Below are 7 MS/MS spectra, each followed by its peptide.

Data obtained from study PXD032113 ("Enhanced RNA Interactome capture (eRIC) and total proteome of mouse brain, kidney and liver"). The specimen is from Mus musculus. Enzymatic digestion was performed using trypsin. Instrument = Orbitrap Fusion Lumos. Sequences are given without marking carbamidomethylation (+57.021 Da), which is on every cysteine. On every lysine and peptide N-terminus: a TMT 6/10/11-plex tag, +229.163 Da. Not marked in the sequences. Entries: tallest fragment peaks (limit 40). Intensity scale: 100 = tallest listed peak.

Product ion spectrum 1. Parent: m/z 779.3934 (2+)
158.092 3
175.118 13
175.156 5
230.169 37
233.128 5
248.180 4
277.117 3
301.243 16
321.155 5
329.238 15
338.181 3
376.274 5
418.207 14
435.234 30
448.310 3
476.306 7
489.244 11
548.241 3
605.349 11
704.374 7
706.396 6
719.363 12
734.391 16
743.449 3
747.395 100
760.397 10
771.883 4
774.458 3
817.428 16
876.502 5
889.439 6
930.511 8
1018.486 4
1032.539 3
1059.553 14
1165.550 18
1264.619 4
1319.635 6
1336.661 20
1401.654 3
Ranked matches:
  VFEEM(+15.99)IEPYR (almost certain, 99%)
Precursor error: -1.6 ppm; Neutral mass: 1556.772 Da; Residues whose order the peaks leave open: M5-E7
Identified fragments: y1-NH3 (158.092) | y1 (175.118) | intact tag (230.169) | a1 (301.243) | y2-NH3 (321.155) | b1 (329.238) | y2 (338.181) | y3-NH3 (418.207) | y3 (435.234) | a2 (448.310) | b2 (476.306) | b3 (605.349) | a4 (706.396) | b4 (734.391) | p-CH4SO++ (747.395) | y6-CH4SO (760.397) | b5-CH4SO (817.428) | y7-CH4SO (889.439) | b6-CH4SO (930.511) | y8-CH4SO (1018.486) | b7-CH4SO (1059.553) | y9-CH4SO (1165.550)

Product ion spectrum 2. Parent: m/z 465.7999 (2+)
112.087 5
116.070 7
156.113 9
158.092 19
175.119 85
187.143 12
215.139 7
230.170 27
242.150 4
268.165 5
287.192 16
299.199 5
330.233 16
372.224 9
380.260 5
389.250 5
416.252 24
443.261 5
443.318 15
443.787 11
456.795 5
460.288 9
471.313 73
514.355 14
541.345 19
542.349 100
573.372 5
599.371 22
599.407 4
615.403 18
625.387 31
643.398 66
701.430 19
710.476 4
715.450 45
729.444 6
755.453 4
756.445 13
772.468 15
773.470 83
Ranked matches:
  GALATLR (almost certain, 98%)
Precursor error: -0.9 ppm; Neutral mass: 929.585 Da; Residues whose order the peaks leave open: none
Identified fragments: R-NH3 immonium (112.087) | y1-NH3 (158.092) | y1 (175.119) | internal TL-CO (187.143) | internal TL (215.139) | intact tag (230.170) | b1 (287.192) | a2 (330.233) | y3-NH3 (372.224) | y3 (389.250) | y4-NH3 (443.261) | a3 (443.318) | p-H2O++ (456.795) | y4 (460.288) | b3 (471.313) | a4 (514.355) | b4 (542.349) | y5 (573.372) | a5 (615.403) | b5-H2O (625.387) | b5 (643.398)

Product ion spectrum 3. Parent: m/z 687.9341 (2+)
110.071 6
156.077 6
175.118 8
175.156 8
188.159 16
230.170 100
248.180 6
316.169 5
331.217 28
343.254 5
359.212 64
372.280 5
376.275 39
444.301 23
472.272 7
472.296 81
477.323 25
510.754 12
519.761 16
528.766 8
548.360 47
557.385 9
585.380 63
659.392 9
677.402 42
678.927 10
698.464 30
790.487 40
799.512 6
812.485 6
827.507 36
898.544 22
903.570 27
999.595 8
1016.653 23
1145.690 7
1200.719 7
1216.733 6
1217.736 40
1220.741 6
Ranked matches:
  EIIIEATK (almost certain, 99%)
Precursor error: +0.1 ppm; Neutral mass: 1373.854 Da; Residues whose order the peaks leave open: none
Identified fragments: intact tag (230.170) | a1 (331.217) | b1 (359.212) | y1 (376.275) | a2 (444.301) | b2 (472.296) | y2 (477.323) | y3 (548.360) | a3 (557.385) | b3 (585.380) | y4-H2O (659.392) | y4 (677.402) | p-H2O++ (678.927) | b4 (698.464) | y5 (790.487) | a5 (799.512) | b5 (827.507) | b6 (898.544) | y6 (903.570) | b7 (999.595) | y7 (1016.653)

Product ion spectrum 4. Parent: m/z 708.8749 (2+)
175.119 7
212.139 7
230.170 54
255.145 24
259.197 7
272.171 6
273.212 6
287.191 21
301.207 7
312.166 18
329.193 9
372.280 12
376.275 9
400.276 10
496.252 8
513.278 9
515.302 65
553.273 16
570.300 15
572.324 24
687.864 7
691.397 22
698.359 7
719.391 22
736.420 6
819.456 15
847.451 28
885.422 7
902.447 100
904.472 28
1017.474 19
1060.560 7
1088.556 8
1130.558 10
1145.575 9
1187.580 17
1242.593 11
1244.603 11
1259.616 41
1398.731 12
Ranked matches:
  GLDGFQGPSGPR (almost certain, 99%)
Precursor error: -0.5 ppm; Neutral mass: 1415.735 Da; Residues whose order the peaks leave open: P8-S9
Identified fragments: y1 (175.119) | intact tag (230.170) | y2-NH3 (255.145) | a1 (259.197) | y2 (272.171) | b1 (287.191) | y3-NH3 (312.166) | y3 (329.193) | a2 (372.280) | b2 (400.276) | y5-NH3 (496.252) | y5 (513.278) | b3 (515.302) | y6-NH3 (553.273) | y6 (570.300) | b4 (572.324) | a5 (691.397) | y7 (698.359) | b5 (719.391) | a6 (819.456) | b6 (847.451) | y9-NH3 (885.422) | y9 (902.447) | b7 (904.472) | y10 (1017.474) | a9 (1060.560) | b9 (1088.556) | y11 (1130.558) | b10 (1145.575)

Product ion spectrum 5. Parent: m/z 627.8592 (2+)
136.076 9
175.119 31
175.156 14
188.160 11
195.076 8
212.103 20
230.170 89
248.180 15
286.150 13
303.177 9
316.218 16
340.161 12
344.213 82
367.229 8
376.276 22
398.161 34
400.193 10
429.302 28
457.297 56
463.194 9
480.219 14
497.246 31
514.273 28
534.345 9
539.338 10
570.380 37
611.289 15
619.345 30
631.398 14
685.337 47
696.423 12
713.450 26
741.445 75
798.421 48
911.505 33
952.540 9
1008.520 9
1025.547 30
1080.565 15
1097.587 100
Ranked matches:
  NILGNPNQR (almost certain, 99%)
Precursor error: -0.4 ppm; Neutral mass: 1253.704 Da; Residues whose order the peaks leave open: G4-N5, P6-N7
Identified fragments: y1 (175.119) | internal NP (212.103) | intact tag (230.170) | y2-NH3 (286.150) | y2 (303.177) | a1 (316.218) | internal PNQ (340.161) | b1 (344.213) | y3-NH3 (400.193) | a2 (429.302) | b2 (457.297) | y4-NH3 (497.246) | y4 (514.273) | b3 (570.380) | y5-NH3 (611.289) | p-NH3++ (619.345) | y6 (685.337) | a5 (713.450) | b5 (741.445) | y7 (798.421) | y8 (911.505) | b7 (952.540)

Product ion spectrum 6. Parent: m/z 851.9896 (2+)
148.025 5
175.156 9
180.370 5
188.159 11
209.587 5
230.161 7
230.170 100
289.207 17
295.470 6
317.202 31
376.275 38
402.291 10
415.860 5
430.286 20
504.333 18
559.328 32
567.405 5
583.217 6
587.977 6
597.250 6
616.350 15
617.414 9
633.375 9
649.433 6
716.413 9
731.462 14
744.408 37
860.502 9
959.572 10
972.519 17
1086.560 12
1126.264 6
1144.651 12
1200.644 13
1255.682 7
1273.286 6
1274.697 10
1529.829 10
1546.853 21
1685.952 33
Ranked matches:
  SLEGQVENLQK (almost certain, 99%)
Precursor error: -1.2 ppm; Neutral mass: 1701.965 Da; Residues whose order the peaks leave open: none
Identified fragments: intact tag (230.170) | a1 (289.207) | b1 (317.202) | y1 (376.275) | a2 (402.291) | b2 (430.286) | y2 (504.333) | b3 (559.328) | b4 (616.350) | y3 (617.414) | a5 (716.413) | y4 (731.462) | b5 (744.408) | y5 (860.502) | y6 (959.572) | b7 (972.519) | b8 (1086.560) | y8 (1144.651) | y9-H2O (1255.682)

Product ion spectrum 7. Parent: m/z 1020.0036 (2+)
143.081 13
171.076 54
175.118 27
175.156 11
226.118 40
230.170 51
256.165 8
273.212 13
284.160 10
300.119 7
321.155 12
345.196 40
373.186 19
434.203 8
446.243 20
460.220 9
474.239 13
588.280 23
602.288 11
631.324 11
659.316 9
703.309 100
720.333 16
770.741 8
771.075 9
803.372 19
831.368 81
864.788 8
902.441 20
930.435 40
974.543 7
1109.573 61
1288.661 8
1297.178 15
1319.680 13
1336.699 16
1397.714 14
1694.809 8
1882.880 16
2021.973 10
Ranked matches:
  DENDQVPQFSQAIYR (almost certain, 99%)
Precursor error: -1.6 ppm; Neutral mass: 2037.993 Da; Residues whose order the peaks leave open: P7-Y14
Identified fragments: y1 (175.118) | internal PQ (226.118) | intact tag (230.170) | y2-NH3 (321.155) | b1 (345.196) | internal PQF (373.186) | internal FSQA (434.203) | a2 (446.243) | internal PQFS (460.220) | b2 (474.239) | b3 (588.280) | internal PQFSQA (659.316) | b4 (703.309) | a5 (803.372) | b5 (831.368) | a6 (902.441) | b6 (930.435) | y9 (1109.573) | y11-NH3 (1319.680) | y11 (1336.699) | y14 (1694.809)